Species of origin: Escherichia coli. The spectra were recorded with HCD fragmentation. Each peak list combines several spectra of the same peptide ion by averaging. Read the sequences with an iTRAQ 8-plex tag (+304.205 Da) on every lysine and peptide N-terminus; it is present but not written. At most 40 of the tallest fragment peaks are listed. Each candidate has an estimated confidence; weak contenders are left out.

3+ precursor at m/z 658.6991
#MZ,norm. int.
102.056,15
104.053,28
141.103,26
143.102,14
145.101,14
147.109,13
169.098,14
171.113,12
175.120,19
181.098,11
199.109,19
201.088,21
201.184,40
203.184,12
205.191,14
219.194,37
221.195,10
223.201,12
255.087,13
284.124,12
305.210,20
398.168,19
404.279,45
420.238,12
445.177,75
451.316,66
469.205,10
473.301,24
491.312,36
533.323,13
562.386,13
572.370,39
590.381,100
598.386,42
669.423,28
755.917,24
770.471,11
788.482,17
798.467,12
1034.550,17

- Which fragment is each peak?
  451.32 -> y1 +K | 598.39 -> y2 +F | 669.42 -> y3 +A | 798.47 -> y4 +E | 404.28 -> b1 +V | 491.31 -> b2 +S | 590.38 -> b3 +V | 788.48 -> b5 +PT | 1034.55 -> b7 +MD | 473.30 -> b2-H2O | 572.37 -> b3-H2O | 770.47 -> b5-H2O | 562.39 -> a3 | 171.11 -> int. PT-CO | 181.10 -> int. PT-H2O | 199.11 -> int. PT | 201.09 -> int. AE | 445.18 -> int. PTMD | 102.06 -> imm(E) | 104.05 -> imm(M) | 305.21 -> tag ion

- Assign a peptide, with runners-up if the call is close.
  VSVPTMDAAEAFK
Estimated confidence: very high, 99%